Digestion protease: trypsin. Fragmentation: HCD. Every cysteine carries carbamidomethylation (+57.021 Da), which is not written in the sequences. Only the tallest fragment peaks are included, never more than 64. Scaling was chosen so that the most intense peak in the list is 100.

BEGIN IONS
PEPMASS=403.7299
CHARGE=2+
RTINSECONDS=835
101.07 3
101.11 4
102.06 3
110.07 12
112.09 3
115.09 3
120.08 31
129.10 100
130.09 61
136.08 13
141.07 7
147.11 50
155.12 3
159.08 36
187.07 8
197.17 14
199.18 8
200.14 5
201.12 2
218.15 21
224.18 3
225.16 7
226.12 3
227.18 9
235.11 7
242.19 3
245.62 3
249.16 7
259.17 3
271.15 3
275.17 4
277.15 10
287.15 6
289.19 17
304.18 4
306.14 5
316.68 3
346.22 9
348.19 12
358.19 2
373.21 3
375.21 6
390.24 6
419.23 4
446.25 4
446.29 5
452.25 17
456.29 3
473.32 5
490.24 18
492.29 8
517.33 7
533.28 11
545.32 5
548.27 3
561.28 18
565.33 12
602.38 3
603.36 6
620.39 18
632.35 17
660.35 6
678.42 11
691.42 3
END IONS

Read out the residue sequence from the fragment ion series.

The 2+ precursor at m/z 403.7299 corresponds to a neutral mass of 805.445 Da.

From a start of water plus a proton (19.018), the y ions read from the C-terminal end:
y1 147.11: +128.09 = K
y 473.32: +326.21 = residues not identified by this step
y 620.39: +147.07 = F
y 691.42: +71.03 = A
From the last y ion to the intact peptide (MH+): 115.03 = D

b series | from N-terminus | start H+ (1.007):
b 187.07: +186.06 = a gap consistent with W, or A + D, or E + G
b 490.24: +303.17 = a gap consistent with F + R
b 561.28: +71.04 = A
b 660.35: +99.07 = V
Delta (MH+ - H2O - last b): 128.09 = K

The complement of y 473.32 lies 156.10 from b 490.24: R

DAFRAVK matches; calculated mass 805.445 Da.

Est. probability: 99%
Interpreted peaks:
m/z 101.11: imm. K
m/z 112.09: imm. R-NH3
m/z 120.08: imm. F
m/z 129.10: y1-H2O
m/z 130.09: y1-NH3
m/z 147.11: y1
m/z 159.08: a2
m/z 187.07: b2
m/z 245.62: b4^2
m/z 306.14: a3
m/z 346.22: y6^2
m/z 375.21: AFR internal
m/z 446.25: AFRA internal
m/z 456.29: y4-NH3
m/z 473.32: y4
m/z 490.24: b4
m/z 533.28: a5
m/z 561.28: b5
m/z 603.36: y5-NH3
m/z 620.39: y5
m/z 632.35: a6
m/z 660.35: b6
m/z 691.42: y6
Likely also present: KLIYAAK, 2+, precursor 403.76. Ions: y2 218.15, b2 242.19, y3 289.19, y4 452.25, y5 565.33, y6 678.42